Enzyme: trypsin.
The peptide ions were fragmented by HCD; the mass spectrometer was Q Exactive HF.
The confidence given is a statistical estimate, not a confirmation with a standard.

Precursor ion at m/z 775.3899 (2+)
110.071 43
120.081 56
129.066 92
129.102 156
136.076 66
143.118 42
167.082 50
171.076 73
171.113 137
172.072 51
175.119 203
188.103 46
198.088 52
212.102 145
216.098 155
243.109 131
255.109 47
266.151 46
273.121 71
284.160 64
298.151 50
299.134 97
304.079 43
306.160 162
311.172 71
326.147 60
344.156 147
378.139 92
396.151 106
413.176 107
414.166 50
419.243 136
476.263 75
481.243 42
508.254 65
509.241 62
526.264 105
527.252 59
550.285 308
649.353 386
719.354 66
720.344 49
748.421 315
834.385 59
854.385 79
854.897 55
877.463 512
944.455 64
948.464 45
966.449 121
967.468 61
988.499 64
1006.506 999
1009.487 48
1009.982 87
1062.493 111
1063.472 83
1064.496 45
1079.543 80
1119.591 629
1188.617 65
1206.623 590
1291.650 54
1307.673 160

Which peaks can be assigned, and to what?
175.12 = y1+ +R; 306.16 = y2+ +M; 419.24 = y3+ +I; 550.29 = y4+ +M; 649.35 = y5+ +V; 748.42 = y6+ +V; 877.46 = y7+ +E; 1006.51 = y8+ +E; 1119.59 = y9+ +L; 1206.62 = y10+ +S; 1307.67 = y11+ +T; 129.07 = b2+ +AG; 243.11 = b3+ +N; 344.16 = b4+ +T; 988.50 = y8-H2O+; 1188.62 = y10-H2O+; 326.15 = b4-H2O+; 413.18 = b5-H2O+; 414.17 = b5-NH3+; 526.26 = b6-H2O+; 172.07 = int(GN); 188.10 = int(NT-CO); 198.09 = int(NT-H2O); 216.10 = int(NT); 255.11 = int(GNT-H2O); 273.12 = int(GNT)

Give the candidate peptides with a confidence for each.
AGNTSLEEVVMIMR
Probability: 0.99